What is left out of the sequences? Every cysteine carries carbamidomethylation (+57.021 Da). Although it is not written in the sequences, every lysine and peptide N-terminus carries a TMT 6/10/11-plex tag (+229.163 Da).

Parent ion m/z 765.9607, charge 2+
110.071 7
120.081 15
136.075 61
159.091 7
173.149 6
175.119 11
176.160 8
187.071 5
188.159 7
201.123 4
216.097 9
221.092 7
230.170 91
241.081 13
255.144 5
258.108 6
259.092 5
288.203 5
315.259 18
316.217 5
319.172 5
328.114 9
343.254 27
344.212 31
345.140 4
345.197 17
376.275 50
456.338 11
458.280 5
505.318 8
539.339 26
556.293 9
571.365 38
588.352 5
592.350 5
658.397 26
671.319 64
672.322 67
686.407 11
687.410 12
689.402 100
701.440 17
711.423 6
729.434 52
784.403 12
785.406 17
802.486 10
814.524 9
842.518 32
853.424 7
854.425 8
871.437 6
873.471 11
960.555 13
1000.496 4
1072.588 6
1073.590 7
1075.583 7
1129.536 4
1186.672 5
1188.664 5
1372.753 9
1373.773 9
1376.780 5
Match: LLDSAIPSEK
Certainty: 99%
Other possibilities: -
Molecular formula: C63[13C]8H121N13[15N]2O21; Mass error: -0.1 ppm; Bond coverage: 9 of 9; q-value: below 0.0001; From protein: Proteasome subunit alpha type-4 (Prosalpha3, P18053); Position in protein: 55-64; Species: Drosophila melanogaster; Measured neutral mass: 1529.907 Da; Stretches of unproven order: none
Assignments:
* 689.402 = y4
* 230.170 = intact tag
* 729.434 = b5
* 376.275 = y1
* 571.365 = b3
* 842.518 = b6
* 343.254 = b1
* 658.397 = b4
* 315.259 = a1
* 701.440 = a5
* 960.555 = y7
* 456.338 = b2
* 802.486 = y5
* 814.524 = a6
* 505.318 = y2
* 1075.583 = y8
* 711.423 = b5-H2O
* 1188.664 = y9
* 592.350 = y3

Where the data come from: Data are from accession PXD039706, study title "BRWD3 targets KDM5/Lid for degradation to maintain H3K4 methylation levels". organism=Drosophila melanogaster. The sample: material: embryos; time: 18-24 h after egg laying; extract: anti-HA immunoprecipitation; mixed conditions: BRWD3-HA IP and Oregon-R control IP, 3 replicates each. The proteins underwent trypsin digestion. Instrument: Orbitrap Fusion; fragmentation: HCD.